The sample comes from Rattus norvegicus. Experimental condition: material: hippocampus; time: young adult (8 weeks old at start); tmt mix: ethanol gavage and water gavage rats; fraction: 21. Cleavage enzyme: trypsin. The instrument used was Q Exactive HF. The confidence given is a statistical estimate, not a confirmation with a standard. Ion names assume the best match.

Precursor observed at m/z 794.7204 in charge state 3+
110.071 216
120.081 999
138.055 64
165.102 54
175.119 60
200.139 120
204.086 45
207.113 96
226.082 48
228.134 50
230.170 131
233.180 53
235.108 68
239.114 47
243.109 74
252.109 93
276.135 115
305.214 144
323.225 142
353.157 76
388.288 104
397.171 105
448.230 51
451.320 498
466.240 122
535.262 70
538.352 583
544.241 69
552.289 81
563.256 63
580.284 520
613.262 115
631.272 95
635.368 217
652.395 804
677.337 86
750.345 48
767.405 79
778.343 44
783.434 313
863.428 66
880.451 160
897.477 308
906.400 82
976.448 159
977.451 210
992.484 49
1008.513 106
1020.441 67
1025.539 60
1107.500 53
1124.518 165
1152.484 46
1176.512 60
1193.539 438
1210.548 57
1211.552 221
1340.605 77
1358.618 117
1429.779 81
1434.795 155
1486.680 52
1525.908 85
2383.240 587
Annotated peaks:
110.071	immonium H
120.081	immonium F
200.139	a2
207.113	int FS-CO
228.134	b2
235.108	int FS
239.114	int TH
243.109	int QN
252.109	int HN
276.135	int FQ
305.214	tag ion
353.157	int THN
397.171	int PPSD
448.230	b4-H2O
451.320	y1
466.240	b4
538.352	y2
544.241	int PPSDF
552.289	a5
563.256	b5-NH3
580.284	b5
631.272	int PPSDFS
635.368	y3-NH3
652.395	y3
677.337	b6
783.434	y4
880.451	y5-NH3
897.477	y5
976.448	b9
1008.513	y6-NH3
1025.539	y6
1210.548	b11
Sequence: NLTHNPPSDFSFQNMNSK(tmtpro)
Confidence: 0.99
Other candidates: none close
Modified residues: a TMTpro tag on K18
Molecular formula: C97[13C]7H157N27[15N]2O33S
Explained intensity: 64%
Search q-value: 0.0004
Neutral mass: 2381.139 Da